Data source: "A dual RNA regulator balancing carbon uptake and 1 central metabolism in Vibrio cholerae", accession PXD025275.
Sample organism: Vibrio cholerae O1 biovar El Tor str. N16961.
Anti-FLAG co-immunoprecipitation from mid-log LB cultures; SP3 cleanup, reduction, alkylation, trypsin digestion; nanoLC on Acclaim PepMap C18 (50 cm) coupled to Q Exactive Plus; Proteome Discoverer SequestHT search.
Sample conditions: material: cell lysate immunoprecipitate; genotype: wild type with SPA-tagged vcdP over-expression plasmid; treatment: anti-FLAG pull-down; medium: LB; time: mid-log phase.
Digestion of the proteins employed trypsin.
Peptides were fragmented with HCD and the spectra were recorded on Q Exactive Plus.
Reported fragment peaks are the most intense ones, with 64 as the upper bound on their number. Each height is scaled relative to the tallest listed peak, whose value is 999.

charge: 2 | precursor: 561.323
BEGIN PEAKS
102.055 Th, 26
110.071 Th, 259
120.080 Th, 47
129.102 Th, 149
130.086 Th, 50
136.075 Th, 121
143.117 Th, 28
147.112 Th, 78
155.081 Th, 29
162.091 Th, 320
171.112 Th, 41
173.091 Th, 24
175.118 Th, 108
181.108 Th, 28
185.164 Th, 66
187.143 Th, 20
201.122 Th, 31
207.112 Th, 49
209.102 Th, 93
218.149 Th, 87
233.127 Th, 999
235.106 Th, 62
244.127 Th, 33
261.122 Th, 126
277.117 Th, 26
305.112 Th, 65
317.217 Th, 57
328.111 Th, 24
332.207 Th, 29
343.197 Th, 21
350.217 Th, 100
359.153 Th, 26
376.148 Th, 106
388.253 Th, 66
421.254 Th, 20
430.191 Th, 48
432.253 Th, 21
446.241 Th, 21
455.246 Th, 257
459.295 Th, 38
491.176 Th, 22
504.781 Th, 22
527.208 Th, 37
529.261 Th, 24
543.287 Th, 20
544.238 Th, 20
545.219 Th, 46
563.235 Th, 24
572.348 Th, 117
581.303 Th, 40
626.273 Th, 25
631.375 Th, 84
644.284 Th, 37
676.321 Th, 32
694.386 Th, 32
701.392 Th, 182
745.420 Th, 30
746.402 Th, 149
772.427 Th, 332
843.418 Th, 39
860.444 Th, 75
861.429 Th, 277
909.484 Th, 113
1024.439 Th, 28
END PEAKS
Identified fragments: 175.118: y1; 572.348: y5; 701.392: y6; 772.427: y7; 909.484: y8; 455.246: y8++; 504.781: y9++; 350.217: b3; 421.254: b4; 446.241: y8-H2O++; 332.207: b3-H2O; 185.164: a2; 102.055: immonium E; 110.071: immonium H
Possible sequences:
- LVHAEGIINR	confident
Chemical formula: C49H84N16O14
Bonds covered: 6 of 9
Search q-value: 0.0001
Source protein: Dihydroorotate dehydrogenase (quinone) (pyrD, Q9KRZ2)
Residues: 103-112
Measured neutral mass: 1120.631 Da
Order not fixed by the main ion series: G6-N9